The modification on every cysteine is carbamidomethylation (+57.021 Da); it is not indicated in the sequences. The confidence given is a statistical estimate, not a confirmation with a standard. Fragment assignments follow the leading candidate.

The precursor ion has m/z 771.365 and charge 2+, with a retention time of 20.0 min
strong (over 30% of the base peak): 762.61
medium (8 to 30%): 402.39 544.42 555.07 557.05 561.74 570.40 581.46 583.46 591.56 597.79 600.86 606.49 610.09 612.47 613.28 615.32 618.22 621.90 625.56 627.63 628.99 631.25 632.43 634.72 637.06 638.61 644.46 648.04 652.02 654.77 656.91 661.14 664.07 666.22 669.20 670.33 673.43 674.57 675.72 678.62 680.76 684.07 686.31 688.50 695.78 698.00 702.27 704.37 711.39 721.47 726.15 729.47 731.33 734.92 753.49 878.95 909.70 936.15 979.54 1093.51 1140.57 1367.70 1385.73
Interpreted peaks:
| m/z | ion |
|---|---|
| 402.39 | y3 +ARR |
| 711.39 | y6 +HGD |
| 612.47 | y11^2 |
| 648.04 | y12^2 +A |
| 702.27 | b7 |
| 1140.57 | b11 |
| 1367.70 | b13 +AR |
| 762.61 | precursor-H2O^2 |
Match: CSALAAQEHGDARR
Assignment confidence: 95%
Chemical formula: C60H100N24O22S; Monoisotopic mass: 1540.7165 Da; Matched intensity: 22%; Bonds covered: 6 of 13; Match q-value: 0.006; Residues the ladder does not order: C1-S2, L4-Q7, H9-D11, A12-R13

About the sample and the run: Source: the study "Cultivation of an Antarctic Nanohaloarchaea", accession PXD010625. Digestion of the proteins employed trypsin. Mass spectrometer: Orbitrap Fusion Lumos. The fragment scans are low resolution (about ±0.5 m/z).